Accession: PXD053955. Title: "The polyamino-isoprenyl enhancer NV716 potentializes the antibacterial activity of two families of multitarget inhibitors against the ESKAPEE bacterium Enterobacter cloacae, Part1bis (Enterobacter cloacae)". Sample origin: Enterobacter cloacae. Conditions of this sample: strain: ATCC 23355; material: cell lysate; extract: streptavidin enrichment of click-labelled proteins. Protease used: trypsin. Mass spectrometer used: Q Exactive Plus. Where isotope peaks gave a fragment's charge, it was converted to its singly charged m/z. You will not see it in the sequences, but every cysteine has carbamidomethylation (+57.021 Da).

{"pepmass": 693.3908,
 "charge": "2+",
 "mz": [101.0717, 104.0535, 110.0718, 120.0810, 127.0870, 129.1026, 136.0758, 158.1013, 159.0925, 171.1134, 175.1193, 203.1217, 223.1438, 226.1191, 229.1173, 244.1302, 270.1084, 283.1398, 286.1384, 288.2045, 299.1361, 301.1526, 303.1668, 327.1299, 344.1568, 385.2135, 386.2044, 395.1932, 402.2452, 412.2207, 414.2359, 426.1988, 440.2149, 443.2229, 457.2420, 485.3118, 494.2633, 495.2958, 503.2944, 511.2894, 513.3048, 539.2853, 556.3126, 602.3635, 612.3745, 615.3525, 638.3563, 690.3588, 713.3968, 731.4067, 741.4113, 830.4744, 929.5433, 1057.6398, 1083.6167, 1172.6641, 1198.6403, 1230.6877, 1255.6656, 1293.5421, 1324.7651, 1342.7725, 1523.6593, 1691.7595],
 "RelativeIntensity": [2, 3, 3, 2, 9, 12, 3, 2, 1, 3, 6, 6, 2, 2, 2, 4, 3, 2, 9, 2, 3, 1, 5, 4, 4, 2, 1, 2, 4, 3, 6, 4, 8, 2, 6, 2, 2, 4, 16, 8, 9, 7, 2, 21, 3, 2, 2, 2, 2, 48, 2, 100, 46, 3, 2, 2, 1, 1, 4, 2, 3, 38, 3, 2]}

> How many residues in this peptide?
The peptide has 12 residues.

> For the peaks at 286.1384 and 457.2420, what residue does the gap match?
Measured gap 171.1036 versus residue mass 171.1008: a match to lysine (K) with carbamylation.

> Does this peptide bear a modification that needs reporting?
Yes, specifically carbamylation on K4.

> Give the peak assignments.
830.4744 y7
731.4067 y6
929.5433 y8
602.3635 y5
503.2944 y4
286.1384 b3
440.2149 b4-17
539.2853 b5-17
457.2420 b4
175.1193 y1
402.2452 y3
344.1568 int(GDK[Carbamyl])
1255.6656 y11-17
171.1134 b2
1083.6167 y9-17
713.3968 y6-18
443.2229 int(GDK[Carbamyl]V)
638.3563 b6-17
556.3126 b5
288.2045 y2
229.1173 int(VE)
1198.6403 y10-17
386.2044 int(DK[Carbamyl]V)

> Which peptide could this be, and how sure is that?
LGDK[Carbamyl]VVEVTNLR (highly likely, 90%)

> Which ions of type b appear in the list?
b2, b3, b4 and b5.

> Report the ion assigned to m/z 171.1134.
The ion observed at m/z 171.1134 is b2. It represents the first 2 residues (LG), charge 1+.

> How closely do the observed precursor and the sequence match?
Theoretical m/z = 693.3910, thus error = -0.3 ppm.

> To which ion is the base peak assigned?
The signal at m/z 830.4744 is annotated y7: the last 7 residues (VEVTNLR), charge 1+.